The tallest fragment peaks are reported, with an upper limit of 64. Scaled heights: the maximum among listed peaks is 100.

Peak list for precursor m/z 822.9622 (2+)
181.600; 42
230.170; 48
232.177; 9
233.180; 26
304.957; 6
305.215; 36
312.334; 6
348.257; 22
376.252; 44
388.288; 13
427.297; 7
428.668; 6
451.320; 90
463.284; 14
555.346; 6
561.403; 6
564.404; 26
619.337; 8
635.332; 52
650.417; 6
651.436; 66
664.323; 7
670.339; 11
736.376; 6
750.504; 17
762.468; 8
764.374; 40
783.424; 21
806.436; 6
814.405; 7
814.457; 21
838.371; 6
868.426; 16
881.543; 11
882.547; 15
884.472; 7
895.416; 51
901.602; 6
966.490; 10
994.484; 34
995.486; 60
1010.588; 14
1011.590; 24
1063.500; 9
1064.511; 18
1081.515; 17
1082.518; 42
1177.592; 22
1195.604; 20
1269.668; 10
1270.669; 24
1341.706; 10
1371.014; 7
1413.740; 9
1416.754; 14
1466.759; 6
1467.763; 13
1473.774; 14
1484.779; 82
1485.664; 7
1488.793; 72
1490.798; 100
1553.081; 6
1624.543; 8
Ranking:
* [TMTpro]-ASGDEMVSLK[TMTpro] - 99%
PTMs: a TMTpro tag on the N-terminus and a TMTpro tag on K10 | Elemental formula: C58[13C]14H123N13[15N]4O23S | Calculated mass: 1643.9050 Da | Precursor mass error: +3.0 ppm | Intensity explained: 39% | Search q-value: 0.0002 | Peptide ends: one end was not made by the enzyme
Annotated peaks: y1 (451.320) | y3 (651.436) | b4 (635.332) | b6 (895.416) | b1 (376.252) | b5 (764.374) | tag ion (305.215) | b7 (994.484) | y2 (564.404) | a1 (348.257) | y4 (750.504) | b8 (1081.515) | b2 (463.284) | y6 (1010.588) | y5 (881.543) | y9 (1269.668) | a7 (966.490) | b8-H2O (1063.500) | a5 (736.376)

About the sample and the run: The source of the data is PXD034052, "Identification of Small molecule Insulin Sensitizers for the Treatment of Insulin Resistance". The biological source of the sample is Mus musculus. Sample details: multiplex: pooled TMTpro-16plex channels of mixed experimental conditions. The digestion used trypsin. MS/MS on Orbitrap Eclipse, fragmentation by HCD.